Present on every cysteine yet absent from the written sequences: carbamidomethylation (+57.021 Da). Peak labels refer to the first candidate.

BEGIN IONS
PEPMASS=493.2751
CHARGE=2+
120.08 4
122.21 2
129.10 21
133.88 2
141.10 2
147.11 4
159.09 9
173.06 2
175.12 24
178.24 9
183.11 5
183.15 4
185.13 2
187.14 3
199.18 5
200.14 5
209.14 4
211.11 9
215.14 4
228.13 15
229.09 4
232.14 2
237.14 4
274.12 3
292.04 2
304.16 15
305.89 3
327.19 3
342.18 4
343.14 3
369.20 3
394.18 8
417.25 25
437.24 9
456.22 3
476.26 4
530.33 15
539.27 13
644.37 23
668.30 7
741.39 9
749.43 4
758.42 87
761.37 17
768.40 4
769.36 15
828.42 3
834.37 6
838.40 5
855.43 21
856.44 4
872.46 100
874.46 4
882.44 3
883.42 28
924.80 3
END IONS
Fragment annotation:
* 175.12 = y1 +R
* 304.16 = y2 +E
* 417.25 = y3 +L
* 530.33 = y4 +L
* 644.37 = y5 +N
* 758.42 = y6 +N
* 872.46 = y7 +N
* 228.13 = b2 +IN
* 342.18 = b3 +N
* 456.22 = b4 +N
* 741.39 = y6-NH3
* 855.43 = y7-NH3
* 211.11 = b2-NH3
* 200.14 = a2
* 229.09 = int. NN
* 343.14 = int. NNN
Putative peptide: INNNLLER (0.99)
Elemental formula: C41H72N14O14 | Calculated monoisotopic mass: 984.5352 Da | Cleavages seen: 7 of 7 | Organism: Trichoplusia ni | Order not shown by the fragments: none

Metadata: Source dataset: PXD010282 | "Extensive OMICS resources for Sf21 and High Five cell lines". Species in the dataset: Spodoptera frugiperda and Trichoplusia ni. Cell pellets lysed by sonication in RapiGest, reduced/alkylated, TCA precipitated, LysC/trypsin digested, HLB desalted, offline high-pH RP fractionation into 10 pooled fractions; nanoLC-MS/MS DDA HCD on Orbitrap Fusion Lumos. Sample conditions: strain: High Five; material: cells; extract: tryptic peptides, high pH reversed-phase prefractionated; method: MaxQuant Andromeda peak list, HCD FTMS. The protease here was trypsin. Fragment peaks have been charge-reduced to 1+ wherever their charge could be determined.